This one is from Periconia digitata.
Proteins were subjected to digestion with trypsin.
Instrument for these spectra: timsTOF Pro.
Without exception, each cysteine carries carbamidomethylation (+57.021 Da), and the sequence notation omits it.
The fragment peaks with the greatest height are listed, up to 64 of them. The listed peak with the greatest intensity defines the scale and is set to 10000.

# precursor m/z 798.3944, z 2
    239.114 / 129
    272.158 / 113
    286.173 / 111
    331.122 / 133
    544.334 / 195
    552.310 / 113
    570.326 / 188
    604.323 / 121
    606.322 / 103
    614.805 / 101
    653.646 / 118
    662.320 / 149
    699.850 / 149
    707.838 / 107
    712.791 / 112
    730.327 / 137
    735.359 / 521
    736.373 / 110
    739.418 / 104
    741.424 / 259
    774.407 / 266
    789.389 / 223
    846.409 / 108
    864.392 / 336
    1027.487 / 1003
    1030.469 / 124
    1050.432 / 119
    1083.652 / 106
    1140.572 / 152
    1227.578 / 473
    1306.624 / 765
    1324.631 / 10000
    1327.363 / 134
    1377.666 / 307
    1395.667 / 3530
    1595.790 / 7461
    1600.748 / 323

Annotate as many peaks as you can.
{"b3+": 272.16, "y5+": 604.32, "y6+": 735.36, "parent-H2O++": 789.39, "y10+": 1227.58, "y11-H2O+": 1306.62, "y11+": 1324.63, "y12-H2O+": 1377.67, "y12+": 1395.67, "parent+": 1595.79}

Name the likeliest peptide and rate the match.
1) SLAPSLYEMDDVKK: confident

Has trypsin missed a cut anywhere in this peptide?
Missed after K13; count 1.

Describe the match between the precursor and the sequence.
Error -10.7 ppm vs. calculated m/z 798.4029.

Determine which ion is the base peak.
Assignment for m/z 1324.631: y11+, i.e. the last 11 residues (PSLYEMDDVKK), charge 1+.